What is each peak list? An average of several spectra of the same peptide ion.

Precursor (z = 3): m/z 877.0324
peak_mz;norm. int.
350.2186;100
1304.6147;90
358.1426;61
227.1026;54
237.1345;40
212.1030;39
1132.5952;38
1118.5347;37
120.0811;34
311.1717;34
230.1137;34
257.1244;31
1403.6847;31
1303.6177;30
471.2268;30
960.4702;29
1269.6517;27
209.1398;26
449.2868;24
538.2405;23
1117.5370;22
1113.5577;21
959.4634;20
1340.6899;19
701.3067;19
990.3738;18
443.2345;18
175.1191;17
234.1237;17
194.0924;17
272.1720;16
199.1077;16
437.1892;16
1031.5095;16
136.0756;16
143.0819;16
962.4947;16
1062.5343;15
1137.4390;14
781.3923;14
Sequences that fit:
  QTVPEMIVMSDTC(cam)FC(cam)EYTSHGH (90%)
PTMs: carbamidomethylation on C13 and carbamidomethylation on C15; Elemental formula: C110H165N29O38S4; Protein match: Delta-aminolevulinic acid dehydratase (hemB, P0ACB2); Residues: 108-129; Organism: Escherichia coli; Residues whose order the peaks leave open: Q1-T2, V3-C13, C15-E16, S19-H22
Marked peaks: 437.19 -> y(4) | 538.24 -> y(5) +T | 701.31 -> y(6) +Y | 990.37 -> y(8) +C(cam)E | 1137.44 -> y(9) +F | 230.11 -> b(2) +QT | 212.10 -> b(2)-H2O | 311.17 -> b(3)-H2O | 781.39 -> b(7)-H2O | 358.14 -> internal PEM | 471.23 -> internal PEMI | 120.08 -> F immonium | 136.08 -> Y immonium

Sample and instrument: The sample is from Escherichia coli. Fragmentation was carried out by HCD.